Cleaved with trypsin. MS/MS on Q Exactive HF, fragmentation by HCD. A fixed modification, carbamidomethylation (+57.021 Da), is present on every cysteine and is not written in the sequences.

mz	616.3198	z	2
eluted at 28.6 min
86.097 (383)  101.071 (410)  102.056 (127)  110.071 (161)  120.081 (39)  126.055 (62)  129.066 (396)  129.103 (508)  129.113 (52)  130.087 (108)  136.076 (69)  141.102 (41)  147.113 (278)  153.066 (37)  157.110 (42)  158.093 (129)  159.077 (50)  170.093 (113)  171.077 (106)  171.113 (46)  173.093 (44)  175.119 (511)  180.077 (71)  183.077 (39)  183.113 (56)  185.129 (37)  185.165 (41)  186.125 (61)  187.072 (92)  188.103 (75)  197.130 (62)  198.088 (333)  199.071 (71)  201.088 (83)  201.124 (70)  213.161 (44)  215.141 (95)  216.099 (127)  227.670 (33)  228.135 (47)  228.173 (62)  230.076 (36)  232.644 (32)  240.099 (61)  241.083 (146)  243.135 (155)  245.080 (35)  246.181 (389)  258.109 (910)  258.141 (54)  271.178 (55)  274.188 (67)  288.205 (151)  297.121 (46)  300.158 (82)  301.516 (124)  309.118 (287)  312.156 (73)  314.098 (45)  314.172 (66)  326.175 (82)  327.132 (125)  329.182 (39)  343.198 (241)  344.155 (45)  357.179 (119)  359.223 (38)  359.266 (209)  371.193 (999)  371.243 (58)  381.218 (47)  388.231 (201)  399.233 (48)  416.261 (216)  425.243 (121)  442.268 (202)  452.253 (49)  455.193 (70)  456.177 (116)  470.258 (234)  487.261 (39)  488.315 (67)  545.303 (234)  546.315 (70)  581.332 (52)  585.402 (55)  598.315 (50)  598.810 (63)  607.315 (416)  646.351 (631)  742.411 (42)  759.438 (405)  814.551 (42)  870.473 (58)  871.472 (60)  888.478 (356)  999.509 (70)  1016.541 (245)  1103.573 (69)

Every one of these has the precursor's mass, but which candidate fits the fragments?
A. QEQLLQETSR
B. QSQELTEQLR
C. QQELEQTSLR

B
b and y ions matched: 3 for A, 11 for B and 3 for C.

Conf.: 0.99
Peak identities: 175.119 (y1), 288.205 (y2), 416.261 (y3), 545.303 (y4), 646.351 (y5), 759.438 (y6), 888.478 (y7), 1016.541 (y8), 1103.573 (y9), 216.099 (b2), 344.155 (b3), 157.110 (y1-18), 158.093 (y1-17), 271.178 (y2-17), 399.233 (y3-17), 742.411 (y6-17), 870.473 (y7-18), 999.509 (y8-17), 198.088 (b2-18), 199.071 (b2-17), 327.132 (b3-17), 455.193 (b4-18), 456.177 (b4-17), 101.071 (a1), 188.103 (a2), 607.315 (prec-18^2), 371.193 (internal-QEL), 86.097 (imm. L/I), 102.056 (imm. E), 129.113 (imm. R), 871.472 (y7-18 13C)